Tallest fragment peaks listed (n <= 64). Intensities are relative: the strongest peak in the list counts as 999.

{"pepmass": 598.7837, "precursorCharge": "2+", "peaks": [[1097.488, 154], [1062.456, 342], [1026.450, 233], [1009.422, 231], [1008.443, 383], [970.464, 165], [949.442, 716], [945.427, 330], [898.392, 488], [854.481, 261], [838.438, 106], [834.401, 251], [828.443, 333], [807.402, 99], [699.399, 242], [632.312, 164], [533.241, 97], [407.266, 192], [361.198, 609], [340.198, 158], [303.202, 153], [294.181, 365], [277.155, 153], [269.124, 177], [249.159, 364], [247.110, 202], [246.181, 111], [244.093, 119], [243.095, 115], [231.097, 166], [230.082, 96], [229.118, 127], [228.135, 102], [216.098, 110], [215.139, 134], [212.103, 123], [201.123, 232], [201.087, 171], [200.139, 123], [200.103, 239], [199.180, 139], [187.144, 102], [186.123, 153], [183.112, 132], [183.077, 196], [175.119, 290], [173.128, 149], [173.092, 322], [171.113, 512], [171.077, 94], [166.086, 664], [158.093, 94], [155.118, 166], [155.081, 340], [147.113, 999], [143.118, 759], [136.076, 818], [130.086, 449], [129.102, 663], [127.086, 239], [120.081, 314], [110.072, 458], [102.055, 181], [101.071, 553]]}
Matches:
- VAQDNM(ox)DLFK: 99%
Cleavages seen: 6 of 9 | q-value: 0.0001 | Protein match: Catenin alpha-1 (ctnna1, Q9PVF8) | Measured neutral mass: 1195.553 Da | Order taken from the database: D4-D7
Interpreted peaks: 147.113 = y1; 143.118 = a2; 129.102 = y1-H2O; 101.071 = Q immonium; 171.113 = b2; 898.392 = y7; 130.086 = y1-NH3; 1008.443 = y8-H2O; 294.181 = y2; 120.081 = F immonium; 834.401 = y7-CH4SO; 1026.450 = y8; 1009.422 = y8-NH3; 407.266 = y3; 1097.488 = y9; 277.155 = y2-NH3

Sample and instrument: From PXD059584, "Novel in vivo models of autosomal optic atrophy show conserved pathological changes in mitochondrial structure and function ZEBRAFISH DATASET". The sample is from Danio rerio. The sample: material: larval heads. The protein sample was treated with trypsin for digestion. Data were collected on Q Exactive. Charge deconvolution was applied to those fragments whose charge was readable.